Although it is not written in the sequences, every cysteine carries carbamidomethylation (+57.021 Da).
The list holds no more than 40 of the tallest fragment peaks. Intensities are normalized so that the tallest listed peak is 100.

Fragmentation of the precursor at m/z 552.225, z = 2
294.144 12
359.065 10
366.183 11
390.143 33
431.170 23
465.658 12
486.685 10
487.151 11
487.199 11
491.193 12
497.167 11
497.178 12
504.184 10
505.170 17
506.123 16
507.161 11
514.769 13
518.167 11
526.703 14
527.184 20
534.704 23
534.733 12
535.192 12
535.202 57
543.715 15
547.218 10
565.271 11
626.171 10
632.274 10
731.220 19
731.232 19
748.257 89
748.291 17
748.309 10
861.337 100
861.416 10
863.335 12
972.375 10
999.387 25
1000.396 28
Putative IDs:
1. NQLNEDY(ph)K, probability 99%
Modified residues: phosphorylation on Y7
Monoisotopic mass: 1102.4332 Da
Intensity explained: 42%
Bonds covered: 4 of 7
Measured neutral mass: 1102.435 Da
Peak assignments:
390.14 → y2
505.17 → y3
748.26 → y5
861.34 → y6
431.17 → y6^2+
731.23 → y5-NH3
972.38 → y7-NH3
486.69 → y7-NH3^2+
543.72 → prec-NH3^2+
359.07 → int DY(ph)

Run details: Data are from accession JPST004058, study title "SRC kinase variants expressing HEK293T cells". The sample analysed here came from Homo sapiens. enzyme=trypsin.